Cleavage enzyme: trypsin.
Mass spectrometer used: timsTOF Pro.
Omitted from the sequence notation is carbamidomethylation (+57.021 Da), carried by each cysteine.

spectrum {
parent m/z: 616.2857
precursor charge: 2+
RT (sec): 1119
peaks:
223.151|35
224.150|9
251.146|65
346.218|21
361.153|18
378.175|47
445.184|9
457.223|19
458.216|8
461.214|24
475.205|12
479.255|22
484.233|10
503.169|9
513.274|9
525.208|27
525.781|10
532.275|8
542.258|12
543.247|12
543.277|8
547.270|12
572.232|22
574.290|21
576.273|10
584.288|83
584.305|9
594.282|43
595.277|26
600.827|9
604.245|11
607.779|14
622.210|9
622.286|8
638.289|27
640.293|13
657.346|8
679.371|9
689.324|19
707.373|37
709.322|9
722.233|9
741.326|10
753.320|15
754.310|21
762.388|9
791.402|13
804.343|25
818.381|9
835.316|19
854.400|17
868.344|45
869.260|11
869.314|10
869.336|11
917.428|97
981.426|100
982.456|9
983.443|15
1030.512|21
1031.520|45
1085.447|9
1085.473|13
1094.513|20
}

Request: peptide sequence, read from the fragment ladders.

The neutral mass of the precursor (m/z 616.2857, 2+) is 1230.557 Da.

With water plus a proton (19.018) as the starting point, the y ladder from the C-terminus reads:
y(n) 378.175: +359.157 = unidentified residues
y(n) 525.208: +147.033 = M(+15.99)
y(n) 638.289: +113.081 = L/I
y(n) 753.320: +115.031 = D
y(n) 868.344: +115.024 = D
y(n) 981.426: +113.082 = L/I
y(n) 1094.513: +113.087 = L/I
Remaining mass between the last y ion and MH+: 137.05 = H

b series, N-terminal end first, starting from the mass of a proton (1.007):
b2 251.146: +250.139 = a gap that may be H + L/I (this step gives no order)
b4 479.255: +228.109 = a gap that may be D + L/I, or E + V, or M + P (this step gives no order)
b5 594.282: +115.027 = D
b6 707.373: +113.091 = L/I
b7 854.400: +147.027 = M(+15.99)
b9 1085.473: +231.073 = a gap that may be A + C(+57.02) (this step gives no order)
Step from the last b ion to MH+ less water: 128.08 = K

Combined: HLLDDLM[Oxidation](231.073 Da)K. These steps give only the mass of each gap. Leu and Ile weigh the same, so both are written L.

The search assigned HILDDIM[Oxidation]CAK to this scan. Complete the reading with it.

231.073: C[Carbamidomethyl]A, 231.068 by calculation
Its calculated mass is 1230.574 Da, and the precursor gives 1230.557.

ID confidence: confident
Annotation: y3 378.175; y4 525.208; y5 638.289; y6 753.320; y7 868.344; y8 981.426; y9 1094.513; b2 251.146; b4 479.255; b5 594.282; b6 707.373; b7 854.400; b9 1085.473; y3-NH3 361.153; y4-CH4SO 461.214; y6-CH4SO 689.324; y7-CH4SO 804.343; y8-CH4SO 917.428; y9-CH4SO 1030.512; b3-H2O 346.218; b5-H2O 576.273; a2 223.151; a6 679.371; p-CH4SO^2+ 584.288; p-NH3^2+ 607.779; int. ILDD 457.223